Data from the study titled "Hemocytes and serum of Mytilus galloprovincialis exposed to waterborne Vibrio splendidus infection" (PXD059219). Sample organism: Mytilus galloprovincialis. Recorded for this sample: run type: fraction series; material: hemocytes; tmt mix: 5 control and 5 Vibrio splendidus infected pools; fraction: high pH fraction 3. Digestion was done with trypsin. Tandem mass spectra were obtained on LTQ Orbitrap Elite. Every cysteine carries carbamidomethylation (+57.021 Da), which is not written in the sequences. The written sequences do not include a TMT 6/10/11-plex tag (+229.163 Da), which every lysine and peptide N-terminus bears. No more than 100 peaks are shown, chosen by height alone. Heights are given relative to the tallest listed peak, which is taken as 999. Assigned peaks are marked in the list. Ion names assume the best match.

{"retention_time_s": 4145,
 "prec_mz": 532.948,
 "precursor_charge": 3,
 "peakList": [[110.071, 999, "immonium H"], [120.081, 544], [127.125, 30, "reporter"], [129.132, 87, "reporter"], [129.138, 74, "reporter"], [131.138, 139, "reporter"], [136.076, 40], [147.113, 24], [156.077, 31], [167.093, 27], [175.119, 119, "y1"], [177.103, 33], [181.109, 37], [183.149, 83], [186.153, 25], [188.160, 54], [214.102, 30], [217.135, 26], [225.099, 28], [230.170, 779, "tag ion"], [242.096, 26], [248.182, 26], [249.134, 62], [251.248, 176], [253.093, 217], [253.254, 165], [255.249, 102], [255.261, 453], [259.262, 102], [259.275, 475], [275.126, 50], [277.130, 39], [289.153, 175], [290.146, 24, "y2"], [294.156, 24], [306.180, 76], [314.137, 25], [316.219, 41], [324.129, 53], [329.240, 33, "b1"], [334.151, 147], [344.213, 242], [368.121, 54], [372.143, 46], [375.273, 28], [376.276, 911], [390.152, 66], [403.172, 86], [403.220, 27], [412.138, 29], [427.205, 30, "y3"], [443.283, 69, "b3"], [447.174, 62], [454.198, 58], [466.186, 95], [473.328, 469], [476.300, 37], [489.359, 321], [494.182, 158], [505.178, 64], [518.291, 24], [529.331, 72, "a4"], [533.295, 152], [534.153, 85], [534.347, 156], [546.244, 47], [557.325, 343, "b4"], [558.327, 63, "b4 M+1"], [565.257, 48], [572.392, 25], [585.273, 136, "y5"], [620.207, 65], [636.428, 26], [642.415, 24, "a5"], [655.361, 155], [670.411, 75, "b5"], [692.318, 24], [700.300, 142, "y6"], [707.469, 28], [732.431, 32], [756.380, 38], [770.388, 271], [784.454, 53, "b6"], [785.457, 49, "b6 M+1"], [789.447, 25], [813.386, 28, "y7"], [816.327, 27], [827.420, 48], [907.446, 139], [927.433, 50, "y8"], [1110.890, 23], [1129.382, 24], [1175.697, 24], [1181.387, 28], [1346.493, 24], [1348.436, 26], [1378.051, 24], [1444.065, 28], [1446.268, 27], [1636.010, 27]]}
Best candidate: VGGNINLN[+0.9840]GTHDR
Confidence: 95%
Mods: deamidation on N8; Calculated monoisotopic mass: 1595.8219 Da; Intensity explained: 30%; Protein match: small monomeric GTPase (MGAL_10B040381, A0A8B6H9Y1); Species: Mytilus galloprovincialis; Measured neutral mass: 1595.822 Da; Order taken from the database: G9-T10